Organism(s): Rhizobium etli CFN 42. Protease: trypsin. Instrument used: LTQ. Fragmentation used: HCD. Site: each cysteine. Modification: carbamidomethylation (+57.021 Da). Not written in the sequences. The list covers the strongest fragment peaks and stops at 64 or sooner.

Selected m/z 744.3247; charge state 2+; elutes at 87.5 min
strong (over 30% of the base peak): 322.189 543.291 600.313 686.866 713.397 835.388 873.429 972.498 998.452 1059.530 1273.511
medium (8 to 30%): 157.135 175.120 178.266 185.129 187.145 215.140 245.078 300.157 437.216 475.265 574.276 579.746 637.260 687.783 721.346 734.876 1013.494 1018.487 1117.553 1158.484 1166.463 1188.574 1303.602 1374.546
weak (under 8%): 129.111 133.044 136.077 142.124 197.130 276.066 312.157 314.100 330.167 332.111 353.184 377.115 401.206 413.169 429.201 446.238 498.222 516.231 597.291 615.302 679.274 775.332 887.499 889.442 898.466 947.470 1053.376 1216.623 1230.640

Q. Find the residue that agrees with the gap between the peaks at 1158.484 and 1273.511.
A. Peak-to-peak difference 115.027; matches aspartate (D), residue mass 115.027.

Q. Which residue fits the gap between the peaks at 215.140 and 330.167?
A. The gap comes to 115.027. The residue that fits is aspartate (D), residue mass 115.027.

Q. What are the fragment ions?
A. y1 +R (175.120), y2 +F (322.189), y3 +D (437.216), y4 +H (574.276), y5 +F (721.346), y6 +N (835.388), y7 +Y (998.452), y8 +C (1158.484), y8²⁺ (579.746), y9 +D (1273.511), y9²⁺ (637.260), y10²⁺ +T (687.783), b2 +LT (215.140), b3 +D (330.167), b9 (1166.463), y10-NH3²⁺ (679.274), b2-H2O (197.130), b3-H2O (312.157), a2 (187.145), internal TDC (377.115), C(cam) immonium (133.044), Y immonium (136.077)

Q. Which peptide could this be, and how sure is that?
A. LTDCYNFHDFR
Confidence: 0.99

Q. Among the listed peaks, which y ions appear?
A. y1, y2, y3, y4, y5, y6, y7, y8, y9 and y10.

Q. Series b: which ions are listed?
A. b2, b3 and b9.

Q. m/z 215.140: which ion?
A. mz=215.140; ion=b2; description=the first 2 residues (LT), charge 1+